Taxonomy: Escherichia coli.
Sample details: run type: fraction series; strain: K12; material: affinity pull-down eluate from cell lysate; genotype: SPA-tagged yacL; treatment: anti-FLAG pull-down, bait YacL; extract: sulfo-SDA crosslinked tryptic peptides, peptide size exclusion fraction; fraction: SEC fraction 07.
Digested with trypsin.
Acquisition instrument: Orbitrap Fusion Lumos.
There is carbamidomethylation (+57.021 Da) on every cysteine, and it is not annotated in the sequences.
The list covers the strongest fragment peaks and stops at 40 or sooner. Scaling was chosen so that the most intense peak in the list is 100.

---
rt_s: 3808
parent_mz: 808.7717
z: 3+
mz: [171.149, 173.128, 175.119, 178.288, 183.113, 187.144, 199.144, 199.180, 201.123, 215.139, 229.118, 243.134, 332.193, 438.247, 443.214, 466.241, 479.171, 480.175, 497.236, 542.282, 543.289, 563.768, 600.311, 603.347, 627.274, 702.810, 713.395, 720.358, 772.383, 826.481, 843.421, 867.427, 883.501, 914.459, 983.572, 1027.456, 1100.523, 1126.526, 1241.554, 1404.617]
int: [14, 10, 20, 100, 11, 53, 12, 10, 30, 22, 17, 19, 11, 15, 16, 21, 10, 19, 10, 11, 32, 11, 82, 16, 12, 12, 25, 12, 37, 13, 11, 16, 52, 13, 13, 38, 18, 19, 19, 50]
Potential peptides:
#1 VVEDVSLTVNSGEIVGLLGPNGAGK [90%]
PTMs: none
Molecular formula: C105H178N28O37
Monoisotopic mass: 2423.2908 Da
Precursor error: +1.0 ppm
Bond coverage: 9 of 24
From protein: Lipopolysaccharide export system ATP-binding protein LptB (lptB, P0A9V3)
Protein positions: 18-42
Residues the ladder does not order: E3-D4, S6-V15, P20-N21, G22-K25
Explained peaks:
171.149: a2
199.144: b2
332.193: y4
443.214: b4
542.282: b5
543.289: y6
600.311: y7
713.395: y8
826.481: y9
883.501: y10